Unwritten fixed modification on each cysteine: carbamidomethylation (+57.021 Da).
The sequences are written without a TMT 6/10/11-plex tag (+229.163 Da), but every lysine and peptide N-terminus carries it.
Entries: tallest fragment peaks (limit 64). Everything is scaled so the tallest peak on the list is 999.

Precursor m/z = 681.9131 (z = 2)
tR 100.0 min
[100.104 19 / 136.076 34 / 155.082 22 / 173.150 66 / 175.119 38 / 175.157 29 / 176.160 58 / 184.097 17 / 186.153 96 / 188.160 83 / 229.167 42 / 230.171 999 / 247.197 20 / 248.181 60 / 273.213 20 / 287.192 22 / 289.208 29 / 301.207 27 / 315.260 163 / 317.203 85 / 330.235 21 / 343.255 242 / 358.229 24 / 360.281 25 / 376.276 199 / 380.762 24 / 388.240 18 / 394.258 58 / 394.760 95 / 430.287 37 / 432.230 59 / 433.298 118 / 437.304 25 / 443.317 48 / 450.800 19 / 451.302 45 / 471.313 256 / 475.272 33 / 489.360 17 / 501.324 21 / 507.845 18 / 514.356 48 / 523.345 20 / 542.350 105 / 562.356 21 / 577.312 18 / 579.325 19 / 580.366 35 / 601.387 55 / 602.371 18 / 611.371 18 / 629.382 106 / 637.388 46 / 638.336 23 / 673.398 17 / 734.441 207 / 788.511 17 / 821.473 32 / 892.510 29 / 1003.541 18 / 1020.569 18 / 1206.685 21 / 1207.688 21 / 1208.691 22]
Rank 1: LQASPGFGK
Confidence in the match: 99%
Error: +3.2 ppm
Intensity explained: 65%
Bonds covered: 8 of 8
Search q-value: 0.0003
Precursor neutral mass: 1361.812 Da
Explained peaks: 376.276 is y1, 433.298 is y2, 580.366 is y3, 637.388 is y4, 734.441 is y5, 821.473 is y6, 892.510 is y7, 1020.569 is y8, 343.255 is b1, 471.313 is b2, 542.350 is b3, 629.382 is b4, 562.356 is y3-18, 1003.541 is y8-17, 611.371 is b4-18, 315.260 is a1, 443.317 is a2, 514.356 is a3, 601.387 is a4, 673.398 is prec-17^2, 230.171 is intact tag

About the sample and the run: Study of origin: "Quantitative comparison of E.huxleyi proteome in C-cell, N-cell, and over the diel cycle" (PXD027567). Derived from Emiliania huxleyi. Digestion was done with trypsin. Recorded with HCD fragmentation (instrument: Q Exactive HF).